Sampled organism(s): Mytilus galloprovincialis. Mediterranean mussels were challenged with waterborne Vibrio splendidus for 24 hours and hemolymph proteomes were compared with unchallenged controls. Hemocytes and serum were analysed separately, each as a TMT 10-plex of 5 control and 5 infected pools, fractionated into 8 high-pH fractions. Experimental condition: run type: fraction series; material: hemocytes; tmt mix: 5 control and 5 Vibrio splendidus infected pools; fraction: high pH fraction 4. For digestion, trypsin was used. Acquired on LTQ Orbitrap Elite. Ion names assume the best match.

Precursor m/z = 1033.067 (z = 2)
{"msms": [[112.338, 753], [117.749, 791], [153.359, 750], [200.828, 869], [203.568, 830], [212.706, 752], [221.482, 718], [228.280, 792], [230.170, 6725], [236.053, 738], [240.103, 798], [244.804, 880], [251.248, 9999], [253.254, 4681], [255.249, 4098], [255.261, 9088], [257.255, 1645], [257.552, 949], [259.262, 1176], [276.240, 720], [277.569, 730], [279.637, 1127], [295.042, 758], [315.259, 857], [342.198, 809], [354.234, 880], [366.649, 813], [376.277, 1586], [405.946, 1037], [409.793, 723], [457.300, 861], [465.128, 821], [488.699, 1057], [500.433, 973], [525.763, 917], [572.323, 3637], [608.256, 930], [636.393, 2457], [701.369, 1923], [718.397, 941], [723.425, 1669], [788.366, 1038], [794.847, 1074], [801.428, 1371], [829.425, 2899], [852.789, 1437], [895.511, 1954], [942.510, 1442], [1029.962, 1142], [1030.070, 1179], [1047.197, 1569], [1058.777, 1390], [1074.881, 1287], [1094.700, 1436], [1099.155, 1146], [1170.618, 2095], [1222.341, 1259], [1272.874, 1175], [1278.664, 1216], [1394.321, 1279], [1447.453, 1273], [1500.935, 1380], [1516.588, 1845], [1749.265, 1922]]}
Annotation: 376.277 is y1 +K[TMT6plex]; 636.393 is y3 +PY; 723.425 is y4 +S; 895.511 is y6 +TA; 457.300 is b2 +[TMT6plex]-LN; 572.323 is b3 +D; 701.369 is b4 +E; 829.425 is b5 +Q; 942.510 is b6 +L; 1170.618 is b8 +ID; 315.259 is a1; 801.428 is a5; 230.170 is cleaved tag
Peptide: [TMT6plex]-LNDEQLIDTASPYK[TMT6plex]
Match confidence: confident
Modified residues: a TMT 6/10/11-plex tag on the N-terminus and a TMT 6/10/11-plex tag on K14; Molecular formula: C86[13C]8H151N19[15N]2O30; Monoisotopic mass: 2064.1145 Da; Intensity explained: 28%; Cleavages seen: 9 of 13